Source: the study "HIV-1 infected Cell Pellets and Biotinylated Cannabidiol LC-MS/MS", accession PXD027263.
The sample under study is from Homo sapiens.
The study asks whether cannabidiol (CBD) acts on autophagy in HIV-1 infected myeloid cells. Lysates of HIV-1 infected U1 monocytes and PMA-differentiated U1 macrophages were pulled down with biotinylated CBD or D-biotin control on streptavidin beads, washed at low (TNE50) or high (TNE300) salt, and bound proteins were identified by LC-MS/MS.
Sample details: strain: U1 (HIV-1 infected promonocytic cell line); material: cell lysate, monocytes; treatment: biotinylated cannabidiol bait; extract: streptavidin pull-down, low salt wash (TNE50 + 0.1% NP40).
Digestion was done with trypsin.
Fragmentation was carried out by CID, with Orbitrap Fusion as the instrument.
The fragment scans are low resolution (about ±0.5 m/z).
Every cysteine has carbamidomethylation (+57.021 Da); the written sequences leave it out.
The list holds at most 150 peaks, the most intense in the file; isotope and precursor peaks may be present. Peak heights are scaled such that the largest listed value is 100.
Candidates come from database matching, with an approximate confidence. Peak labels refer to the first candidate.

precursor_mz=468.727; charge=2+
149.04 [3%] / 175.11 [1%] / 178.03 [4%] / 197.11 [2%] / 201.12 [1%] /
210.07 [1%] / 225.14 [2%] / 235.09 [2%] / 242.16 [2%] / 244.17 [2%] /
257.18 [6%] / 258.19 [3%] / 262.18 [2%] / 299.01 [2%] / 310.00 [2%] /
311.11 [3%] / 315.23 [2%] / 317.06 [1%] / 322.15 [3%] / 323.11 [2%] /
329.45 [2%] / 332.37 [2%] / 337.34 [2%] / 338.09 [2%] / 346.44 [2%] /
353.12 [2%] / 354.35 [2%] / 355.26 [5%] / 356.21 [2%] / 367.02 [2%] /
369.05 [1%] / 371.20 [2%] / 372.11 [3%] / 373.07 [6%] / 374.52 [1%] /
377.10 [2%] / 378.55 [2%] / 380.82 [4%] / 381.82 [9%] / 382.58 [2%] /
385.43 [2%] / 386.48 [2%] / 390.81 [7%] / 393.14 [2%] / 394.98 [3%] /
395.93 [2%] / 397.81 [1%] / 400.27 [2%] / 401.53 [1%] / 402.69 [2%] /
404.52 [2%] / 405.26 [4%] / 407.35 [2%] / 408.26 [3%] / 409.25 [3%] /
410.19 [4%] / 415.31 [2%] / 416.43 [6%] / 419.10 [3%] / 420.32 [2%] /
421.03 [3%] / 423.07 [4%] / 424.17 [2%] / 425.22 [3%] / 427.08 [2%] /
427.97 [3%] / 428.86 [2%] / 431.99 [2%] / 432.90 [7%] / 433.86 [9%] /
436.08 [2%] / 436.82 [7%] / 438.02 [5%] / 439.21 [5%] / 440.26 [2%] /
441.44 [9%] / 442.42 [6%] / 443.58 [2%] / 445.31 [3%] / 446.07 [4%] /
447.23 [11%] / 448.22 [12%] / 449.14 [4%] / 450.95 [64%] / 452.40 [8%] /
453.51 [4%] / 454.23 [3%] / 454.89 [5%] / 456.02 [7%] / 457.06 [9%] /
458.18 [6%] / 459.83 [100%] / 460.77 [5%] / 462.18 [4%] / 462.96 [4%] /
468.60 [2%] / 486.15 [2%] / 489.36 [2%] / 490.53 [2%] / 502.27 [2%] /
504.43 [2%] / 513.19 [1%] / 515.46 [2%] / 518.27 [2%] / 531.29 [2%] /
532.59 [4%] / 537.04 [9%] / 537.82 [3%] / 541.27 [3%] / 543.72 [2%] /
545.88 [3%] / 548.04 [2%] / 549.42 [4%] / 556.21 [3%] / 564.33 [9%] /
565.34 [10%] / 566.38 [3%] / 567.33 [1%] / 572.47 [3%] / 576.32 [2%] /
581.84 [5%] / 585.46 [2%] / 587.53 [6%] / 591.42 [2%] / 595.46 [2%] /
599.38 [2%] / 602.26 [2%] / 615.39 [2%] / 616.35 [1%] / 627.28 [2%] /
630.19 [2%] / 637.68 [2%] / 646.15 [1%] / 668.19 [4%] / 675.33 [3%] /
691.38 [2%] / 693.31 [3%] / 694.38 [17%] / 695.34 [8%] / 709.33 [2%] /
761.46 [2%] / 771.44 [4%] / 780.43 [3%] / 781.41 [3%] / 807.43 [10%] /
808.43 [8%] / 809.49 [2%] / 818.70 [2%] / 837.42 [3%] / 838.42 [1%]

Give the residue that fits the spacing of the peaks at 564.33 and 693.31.
The residue matching the gap of 128.98 is glutamate (E), residue mass 129.04.

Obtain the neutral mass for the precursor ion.
935.439 Da, found by subtracting 1.00728 from the m/z and multiplying the difference by 2.

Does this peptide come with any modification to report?
Yes. Modification(s): oxidation on M8.

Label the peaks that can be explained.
[(459.83, "prec-18^2+"), (450.95, "y3"), (381.82, "y6-18^2+"), (564.33, "y4"), (373.07, "b4"), (771.44, "b7"), (322.15, "y2"), (693.31, "y5")]

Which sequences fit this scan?
VGSEIERM(+15.99), high, 99%

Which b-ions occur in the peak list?
b4 and b7.

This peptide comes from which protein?
Heterogeneous nuclear ribonucleoprotein M (HNRNPM, P52272), residues 430 to 437.